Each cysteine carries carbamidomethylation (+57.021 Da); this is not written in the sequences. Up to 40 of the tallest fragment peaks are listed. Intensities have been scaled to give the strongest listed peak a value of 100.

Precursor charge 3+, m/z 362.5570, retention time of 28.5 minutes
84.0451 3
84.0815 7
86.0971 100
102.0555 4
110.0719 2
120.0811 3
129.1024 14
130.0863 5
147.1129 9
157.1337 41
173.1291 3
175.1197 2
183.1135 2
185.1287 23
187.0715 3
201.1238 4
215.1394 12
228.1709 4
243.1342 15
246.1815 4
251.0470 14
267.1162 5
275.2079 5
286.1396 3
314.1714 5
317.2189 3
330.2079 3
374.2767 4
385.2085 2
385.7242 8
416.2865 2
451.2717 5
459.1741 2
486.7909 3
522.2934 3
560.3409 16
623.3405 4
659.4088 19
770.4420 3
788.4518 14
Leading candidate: LALEVGEVKK
Assignment confidence: 99%
Molecular formula: C49H88N12O15
Monoisotopic mass: 1084.6492 Da
Error: -0.0 ppm
Intensity explained: 86%
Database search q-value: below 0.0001
Protein match: Bifunctional chorismate mutase/prephenate dehydratase (pheA, Q0KDI2)
Location: 59-68
Species: Cupriavidus necator
Observed mass: 1084.649 Da
Annotation: 86.0971 [imm(L/I)], 157.1337 [a2], 185.1287 [b2], 659.4088 [y6], 560.3409 [y5], 243.1342 [internal LE], 788.4518 [y7], 129.1024 [y1-H2O], 215.1394 [internal LE-CO], 147.1129 [y1], 385.7242 [y7-H2O²⁺], 84.0815 [imm(K-NH3)], 451.2717 [y8²⁺], 275.2079 [y2], 130.0863 [y1-NH3], 314.1714 [internal ALE], 102.0555 [imm(E)], 374.2767 [y3], 228.1709 [internal VK], 770.4420 [y7-H2O], 187.0715 [internal GE], 286.1396 [internal EVG], 84.0451 [imm(E-H2O)], 486.7909 [y9²⁺], 330.2079 [y6²⁺], 385.2085 [internal VGEV]

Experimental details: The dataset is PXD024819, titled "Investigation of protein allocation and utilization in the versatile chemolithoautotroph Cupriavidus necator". Sample organism: Cupriavidus necator H16. The study asks how the chemolithoautotroph Cupriavidus necator H16 allocates its proteome across growth conditions. Cells were grown in chemostats limited by fructose, formate, succinate or ammonium, with the dilution (growth) rate raised stepwise from 0.05 to 0.25 per hour. Steady-state proteomes were quantified label-free and used to constrain a resource balance analysis model. Sample details: strain: H16 (DSM 428); genome: GCA_000009285.2; material: whole cells; setting: chemostat steady state; medium: minimal medium, ammonium limitation (fructose carbon source); dilution rate: 0.25 per hour. The proteins were cleaved with trypsin. Instrument used: Q Exactive HF. Fragmentation used: HCD.